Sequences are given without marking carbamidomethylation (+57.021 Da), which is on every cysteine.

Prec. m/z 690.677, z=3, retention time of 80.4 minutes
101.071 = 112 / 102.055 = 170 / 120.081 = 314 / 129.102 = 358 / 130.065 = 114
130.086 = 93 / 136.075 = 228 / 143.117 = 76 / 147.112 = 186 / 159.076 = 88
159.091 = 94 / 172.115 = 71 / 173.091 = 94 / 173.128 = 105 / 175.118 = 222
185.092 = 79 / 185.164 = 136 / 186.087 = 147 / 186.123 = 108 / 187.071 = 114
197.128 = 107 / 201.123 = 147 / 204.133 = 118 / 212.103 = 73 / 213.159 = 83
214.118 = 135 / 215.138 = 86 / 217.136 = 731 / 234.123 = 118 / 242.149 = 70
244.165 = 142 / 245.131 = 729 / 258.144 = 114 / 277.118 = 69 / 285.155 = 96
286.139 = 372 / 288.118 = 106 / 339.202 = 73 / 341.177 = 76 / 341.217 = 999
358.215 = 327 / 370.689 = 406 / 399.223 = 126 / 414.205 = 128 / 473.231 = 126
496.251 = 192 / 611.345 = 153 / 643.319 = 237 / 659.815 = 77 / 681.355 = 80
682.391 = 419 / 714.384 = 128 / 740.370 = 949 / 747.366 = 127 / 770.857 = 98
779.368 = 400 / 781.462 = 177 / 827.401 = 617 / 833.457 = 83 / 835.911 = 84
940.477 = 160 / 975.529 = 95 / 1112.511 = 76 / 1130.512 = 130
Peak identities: 175.118 (y1 +R) | 496.251 (y4 +YSA) | 643.319 (y5 +F) | 740.370 (y6 +P) | 370.689 (y6 2+) | 827.401 (y7 +S) | 414.205 (y7 2+) | 940.477 (y8 +I) | 159.076 (b2 +TG) | 473.231 (b5 +TNV) | 714.384 (b7 +QL) | 1112.511 (b11-H2O) | 288.118 (internal ETG) | 341.217 (internal VQL) | 101.071 (Imm-Q) | 102.055 (Imm-E) | 120.081 (Imm-F) | 136.075 (Imm-Y)
Match: TGTNVQLETGEISPFYSAR
Match confidence: confident
Monoisotopic mass: 2069.0065 Da; Share of listed intensity explained: 41%; Backbone bonds with an ion: 9 of 18; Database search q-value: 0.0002; Source protein: Malectin-like domain-containing protein (MARPO_0885s0001, A0A2R6VYC1); Residues: 59-77; Protein's organism: Marchantia polymorpha; Measured neutral mass: 2069.009 Da

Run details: The material is from Marchantia polymorpha. Thalli with rhizoids ground, urea/DTT extraction, chloroform-methanol precipitation, trypsin digest; pooled library SCX StageTip fractionation; EASY-nLC 1200 C18 nanoLC, Q Exactive Plus, data-dependent Top15 HCD. Cleavage enzyme: trypsin. Precursors were fragmented using HCD; instrument: Q Exactive Plus.